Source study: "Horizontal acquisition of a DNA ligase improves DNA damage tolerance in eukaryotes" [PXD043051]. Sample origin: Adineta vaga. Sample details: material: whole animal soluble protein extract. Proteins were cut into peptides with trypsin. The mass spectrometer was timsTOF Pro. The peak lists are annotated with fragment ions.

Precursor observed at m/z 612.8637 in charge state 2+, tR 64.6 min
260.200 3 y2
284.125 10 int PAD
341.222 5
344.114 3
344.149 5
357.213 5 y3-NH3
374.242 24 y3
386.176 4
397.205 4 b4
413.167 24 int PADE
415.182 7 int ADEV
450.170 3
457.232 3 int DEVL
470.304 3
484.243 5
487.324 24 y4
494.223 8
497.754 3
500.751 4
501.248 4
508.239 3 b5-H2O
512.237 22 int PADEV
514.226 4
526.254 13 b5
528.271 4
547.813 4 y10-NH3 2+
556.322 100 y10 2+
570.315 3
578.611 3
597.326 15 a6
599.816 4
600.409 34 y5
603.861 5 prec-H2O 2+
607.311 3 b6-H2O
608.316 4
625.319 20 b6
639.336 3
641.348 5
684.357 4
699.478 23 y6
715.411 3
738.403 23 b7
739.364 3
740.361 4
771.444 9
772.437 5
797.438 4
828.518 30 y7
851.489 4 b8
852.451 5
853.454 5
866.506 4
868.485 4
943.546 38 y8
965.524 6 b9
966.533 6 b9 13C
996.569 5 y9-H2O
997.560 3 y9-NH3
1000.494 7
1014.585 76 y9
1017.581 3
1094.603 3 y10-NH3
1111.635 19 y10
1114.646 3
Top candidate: LPADEVLINLK, about even; else IPADEVLINLK, about even
These differ only by I and L, which have the same mass.
Observed mass: 1223.713 Da